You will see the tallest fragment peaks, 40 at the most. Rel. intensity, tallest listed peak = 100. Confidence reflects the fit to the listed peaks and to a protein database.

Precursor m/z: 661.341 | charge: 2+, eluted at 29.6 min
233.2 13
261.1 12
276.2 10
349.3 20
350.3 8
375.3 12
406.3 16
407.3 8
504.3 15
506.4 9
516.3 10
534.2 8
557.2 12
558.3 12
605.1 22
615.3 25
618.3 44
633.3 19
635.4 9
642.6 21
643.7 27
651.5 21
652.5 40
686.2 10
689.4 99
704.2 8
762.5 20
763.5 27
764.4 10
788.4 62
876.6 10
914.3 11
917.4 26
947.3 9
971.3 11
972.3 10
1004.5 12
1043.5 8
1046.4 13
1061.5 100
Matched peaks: y10 (1061.5); y6 (689.4); y7 (788.4); y5 (618.3); parent-H2O^2 (652.5); y8 (917.4); b6-H2O (615.3); y11^2 (605.1); b6 (633.3); y4 (504.3); a2 (233.2); b10 (1046.4); y9 (1004.5); b2 (261.1); y3 (375.3); b5-H2O (516.3); y2 (276.2); b9 (947.3); b7 (704.2); b5 (534.2); y10-H2O (1043.5)
Best hit: LFGSEVANEVTR (very strong)
Modifications: none
Monoisotopic mass: 1320.6674 Da
Matched intensity: 68%
Source protein: Acyl-CoA dehydrogenase (acdA_1, A0A136WBL6)
Protein positions: 321-332
Order taken from the database: T11-R12

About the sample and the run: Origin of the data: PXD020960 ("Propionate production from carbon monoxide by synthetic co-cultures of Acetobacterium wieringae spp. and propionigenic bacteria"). Species in the dataset: Acetobacterium wieringae and Anaerotignum neopropionicum DSM 3847. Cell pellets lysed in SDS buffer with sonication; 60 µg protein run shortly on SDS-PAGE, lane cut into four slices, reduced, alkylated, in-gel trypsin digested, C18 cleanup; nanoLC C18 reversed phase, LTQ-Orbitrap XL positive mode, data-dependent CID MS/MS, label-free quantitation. Recorded for this sample: strain: Acetobacterium wieringae strain JM + Anaerotignum neopropionicum DSM 3847; material: cell pellet; treatment: carbon monoxide with 20 mM acetate; medium: basal medium with 1 mM formate, 0.1 g/L yeast extract, 20 mM acetate, CO/N2/CO2 (50:30:20) headspace; time: day 15; extract: SDS lysate, in-gel trypsin digest; fraction: gel slice 2. Proteins were digested with trypsin. The spectra were recorded with CID fragmentation. Fragment m/z values are accurate only to about 0.5.